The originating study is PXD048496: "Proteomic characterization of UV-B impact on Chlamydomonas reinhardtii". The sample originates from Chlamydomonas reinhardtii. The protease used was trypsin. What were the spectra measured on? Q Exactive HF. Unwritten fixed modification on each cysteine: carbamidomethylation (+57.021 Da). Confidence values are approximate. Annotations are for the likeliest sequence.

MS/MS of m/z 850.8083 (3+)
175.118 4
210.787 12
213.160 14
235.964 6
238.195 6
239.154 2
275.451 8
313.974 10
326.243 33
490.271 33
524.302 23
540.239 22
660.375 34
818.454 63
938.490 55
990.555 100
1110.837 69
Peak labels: {"175.118": "y1+", "490.271": "y4+", "660.375": "y6+", "818.454": "y8+", "990.555": "y10+", "213.160": "b2+", "326.243": "b3+", "540.239": "int PADANA"}
Top hit: VLLLPADANAPLICVATGTGIAPFR, 90%
Modified residues: only the fixed ones
Elemental formula: C116H192N30O32S
Share of listed intensity explained: 62%
Backbone bonds with an ion: 7 of 24
Stretches of unproven order: V1-L2, L4-V15, A16-T17, G18-T19, G20-I21, A22-F24